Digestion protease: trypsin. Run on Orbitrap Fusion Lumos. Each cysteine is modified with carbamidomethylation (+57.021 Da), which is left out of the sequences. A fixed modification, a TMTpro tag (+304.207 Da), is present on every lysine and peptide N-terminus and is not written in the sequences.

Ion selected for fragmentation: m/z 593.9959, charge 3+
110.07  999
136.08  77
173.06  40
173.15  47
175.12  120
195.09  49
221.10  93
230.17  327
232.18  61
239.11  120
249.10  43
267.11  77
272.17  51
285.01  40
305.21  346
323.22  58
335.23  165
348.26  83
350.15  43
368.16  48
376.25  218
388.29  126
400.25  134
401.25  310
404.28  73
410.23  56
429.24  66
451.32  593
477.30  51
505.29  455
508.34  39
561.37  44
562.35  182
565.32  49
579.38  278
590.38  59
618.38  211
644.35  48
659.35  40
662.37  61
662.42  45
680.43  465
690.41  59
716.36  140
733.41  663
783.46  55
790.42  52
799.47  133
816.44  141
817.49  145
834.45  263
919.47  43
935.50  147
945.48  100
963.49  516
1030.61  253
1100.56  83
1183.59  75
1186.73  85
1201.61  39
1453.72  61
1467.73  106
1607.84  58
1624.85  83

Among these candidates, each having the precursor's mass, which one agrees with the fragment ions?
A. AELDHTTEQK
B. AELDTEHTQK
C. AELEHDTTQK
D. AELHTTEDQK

The answer is B, AELDTEHTQK.

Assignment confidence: 99%
Fragment assignments: 451.32 is y1+ +K; 579.38 is y2+ +Q; 680.43 is y3+ +T; 817.49 is y4+ +H; 376.25 is b1+ +A; 505.29 is b2+ +E; 618.38 is b3+ +L; 733.41 is b4+ +D; 834.45 is b5+ +T; 963.49 is b6+ +E; 1100.56 is b7+ +H; 1201.61 is b8+ +T; 561.37 is y2-H2O+; 562.35 is y2-NH3+; 662.42 is y3-H2O+; 799.47 is y4-H2O+; 816.44 is b5-H2O+; 945.48 is b6-H2O+; 1183.59 is b8-H2O+; 348.26 is a1+; 477.30 is a2+; 590.38 is a3+; 935.50 is a6+; 221.10 is int(HT-H2O); 239.11 is int(HT); 249.10 is int(EH-H2O); 267.11 is int(EH); 350.15 is int(TEH-H2O); 368.16 is int(TEH); 110.07 is immonium H; 305.21 is cleaved tag